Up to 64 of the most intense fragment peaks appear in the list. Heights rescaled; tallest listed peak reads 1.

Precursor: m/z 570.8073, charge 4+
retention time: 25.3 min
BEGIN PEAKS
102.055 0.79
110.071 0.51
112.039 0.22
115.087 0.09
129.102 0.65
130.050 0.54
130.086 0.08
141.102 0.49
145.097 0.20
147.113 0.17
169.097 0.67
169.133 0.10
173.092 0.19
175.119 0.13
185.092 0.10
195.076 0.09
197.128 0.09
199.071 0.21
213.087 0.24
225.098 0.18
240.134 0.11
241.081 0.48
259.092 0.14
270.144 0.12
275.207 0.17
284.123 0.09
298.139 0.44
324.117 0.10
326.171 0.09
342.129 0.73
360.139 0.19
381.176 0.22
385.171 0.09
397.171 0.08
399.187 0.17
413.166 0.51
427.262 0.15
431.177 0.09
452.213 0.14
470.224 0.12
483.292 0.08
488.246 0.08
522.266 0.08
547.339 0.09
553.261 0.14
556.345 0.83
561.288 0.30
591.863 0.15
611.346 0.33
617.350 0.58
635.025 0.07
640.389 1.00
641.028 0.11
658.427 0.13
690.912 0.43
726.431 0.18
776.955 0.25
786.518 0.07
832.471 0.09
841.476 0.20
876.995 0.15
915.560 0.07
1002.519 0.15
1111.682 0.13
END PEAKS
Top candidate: (+42.01)-SETAPAETATPAPVEKSPAKKK
ID confidence: 99%
Formula: C99H166N26O35; Explained intensity: 77%; Bonds covered: 17 of 21; Protein match: Histone H1.5 (H1-5, P16401); Location: 2-23; Species: Homo sapiens; Neutral mass: 2279.200 Da
Annotated peaks: 102.055 [a1], 129.102 [y1-18], 130.050 [b1], 130.086 [y1-17], 141.102 [int AP-28], 145.097 [int TA-28], 147.113 [y1], 169.097 [int AP], 169.133 [int PV-28], 173.092 [int TA], 185.092 [int SP], 197.128 [int PV], 240.134 [int APA], 241.081 [b2-18], 259.092 [b2], 270.144 [int TAP], 275.207 [y2], 298.139 [int PAE], 326.171 [int PVE], 342.129 [b3-18], 360.139 [b3], 399.187 [int ETAP], 413.166 [b4-18], 427.262 [y12^3], 431.177 [b4], 470.224 [int PAETA], 547.339 [y10-18^2], 556.345 [y10^2], 591.863 [y11^2], 617.350 [y18^3], 640.389 [y12^2], 641.028 [y19^3], 658.427 [y6], 690.912 [y13^2], 726.431 [y14^2], 776.955 [y15^2], 786.518 [y7], 832.471 [y16-18^2], 841.476 [y16^2], 876.995 [y17^2], 915.560 [y8], 1111.682 [y10]

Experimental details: Source organism: Homo sapiens. Sample details: method: strong cation exchange fractionation; extract: strong cation exchange peptide fraction; fraction: SCX fraction 4. Digest: trypsin. Ions fragmented via HCD.